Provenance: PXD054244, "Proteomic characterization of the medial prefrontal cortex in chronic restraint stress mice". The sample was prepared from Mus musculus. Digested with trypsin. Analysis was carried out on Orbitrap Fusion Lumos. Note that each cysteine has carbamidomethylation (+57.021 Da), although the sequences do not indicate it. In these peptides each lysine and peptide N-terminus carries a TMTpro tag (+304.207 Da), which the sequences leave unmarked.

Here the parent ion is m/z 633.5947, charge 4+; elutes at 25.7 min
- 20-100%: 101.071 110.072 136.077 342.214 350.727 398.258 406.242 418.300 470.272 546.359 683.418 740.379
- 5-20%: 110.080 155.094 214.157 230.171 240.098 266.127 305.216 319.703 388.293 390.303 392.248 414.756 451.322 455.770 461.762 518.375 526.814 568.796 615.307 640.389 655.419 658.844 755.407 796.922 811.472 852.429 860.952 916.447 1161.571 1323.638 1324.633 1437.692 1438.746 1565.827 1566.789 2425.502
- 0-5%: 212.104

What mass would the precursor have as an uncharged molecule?
Mass (neutral) 2530.350 Da, computed as (m/z − 1.00728) × 4.

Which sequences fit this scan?
LQHQQLYYQDDSTRK [very high, 99%]

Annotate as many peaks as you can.
mz,ion
110.07,immonium H
546.36,b2
406.24,b4^2+
418.30,b1
470.27,b5^2+
683.42,b3
101.07,immonium Q
342.21,b3^2+
398.26,y4^2+
740.38,y9^2+
136.08,immonium Y
451.32,y1
455.77,y5^2+
796.92,y10^2+
461.76,b5-NH3^2+
305.22,tag ion
658.84,y8^2+
655.42,a3
526.81,b6^2+
390.30,a1
266.13,internal QH
860.95,y11^2+
811.47,b4
852.43,y11-NH3^2+
568.80,y7-NH3^2+